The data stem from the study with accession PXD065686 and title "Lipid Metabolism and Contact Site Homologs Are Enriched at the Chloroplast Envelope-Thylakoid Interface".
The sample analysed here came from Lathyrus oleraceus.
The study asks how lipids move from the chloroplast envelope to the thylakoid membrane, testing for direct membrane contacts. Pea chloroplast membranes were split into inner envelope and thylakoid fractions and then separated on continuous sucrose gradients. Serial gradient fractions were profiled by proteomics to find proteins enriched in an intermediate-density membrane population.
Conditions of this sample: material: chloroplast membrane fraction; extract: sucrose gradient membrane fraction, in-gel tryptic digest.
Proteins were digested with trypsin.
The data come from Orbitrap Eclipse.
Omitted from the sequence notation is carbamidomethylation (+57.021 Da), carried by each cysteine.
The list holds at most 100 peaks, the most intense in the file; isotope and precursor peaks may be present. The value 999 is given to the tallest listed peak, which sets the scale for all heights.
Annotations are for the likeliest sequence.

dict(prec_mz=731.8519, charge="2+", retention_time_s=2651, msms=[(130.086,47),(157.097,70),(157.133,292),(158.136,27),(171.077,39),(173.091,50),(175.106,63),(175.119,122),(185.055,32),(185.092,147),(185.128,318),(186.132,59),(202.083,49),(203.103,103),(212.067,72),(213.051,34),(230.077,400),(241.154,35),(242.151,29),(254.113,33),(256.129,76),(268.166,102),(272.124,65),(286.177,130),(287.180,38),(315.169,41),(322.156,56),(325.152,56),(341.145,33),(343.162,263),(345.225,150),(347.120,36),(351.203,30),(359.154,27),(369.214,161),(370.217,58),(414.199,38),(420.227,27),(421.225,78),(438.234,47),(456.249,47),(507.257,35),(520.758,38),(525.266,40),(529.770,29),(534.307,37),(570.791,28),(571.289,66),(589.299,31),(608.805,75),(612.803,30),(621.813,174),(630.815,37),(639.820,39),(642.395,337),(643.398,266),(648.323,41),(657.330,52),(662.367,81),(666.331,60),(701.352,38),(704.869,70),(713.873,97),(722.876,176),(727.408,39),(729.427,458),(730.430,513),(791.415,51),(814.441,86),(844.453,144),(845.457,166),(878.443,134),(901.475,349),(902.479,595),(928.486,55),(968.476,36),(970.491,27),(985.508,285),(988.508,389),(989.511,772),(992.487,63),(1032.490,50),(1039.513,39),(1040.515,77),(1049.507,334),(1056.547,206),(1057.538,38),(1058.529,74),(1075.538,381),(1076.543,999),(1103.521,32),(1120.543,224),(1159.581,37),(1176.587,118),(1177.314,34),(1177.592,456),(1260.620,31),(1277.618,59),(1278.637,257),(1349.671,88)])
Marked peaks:
mz,ion
175.12,y1 +R
322.16,y2 +M[Oxidation]
421.23,y3 +V
534.31,y4 +L
662.37,y5 +Q
791.42,y6 +E
878.44,y7 +S
992.49,y8 +N
1049.51,y9 +G
1120.54,y10 +A
230.08,b2 +DN
343.16,b3 +L
414.20,b4 +A
727.41,y6-CH4SO
814.44,y7-CH4SO
928.49,y8-CH4SO
985.51,y9-CH4SO
1032.49,y9-NH3
1056.55,y10-CH4SO
1103.52,y10-NH3
608.81,y11-NH3++
212.07,b2-H2O
213.05,b2-NH3
325.15,b3-H2O
202.08,a2
315.17,a3
Peptide candidates:
1. DNLAGNSEQLVM[Oxidation]R (0.99)
Mods: oxidation on M12
Chemical formula: C58H99N19O23S
Calculated monoisotopic mass: 1461.6882 Da
Precursor error: +0.7 ppm
Bond coverage: 11 of 12
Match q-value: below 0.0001
Protein match: Protein translocase subunit SecA (KIW84_052581, A0A9D5AFF7)
Observed mass: 1461.689 Da
Order not fixed by the main ion series: D1-N2
Likely also present: IATTSSGDSPSLGIR, 2+, precursor 731.38. Ions: b2 185.13, b3 286.18, y3 345.23, y6 642.40, y7 729.43, y8 844.45, y9 901.48, y10 988.51, y11 1075.54, y12 1176.59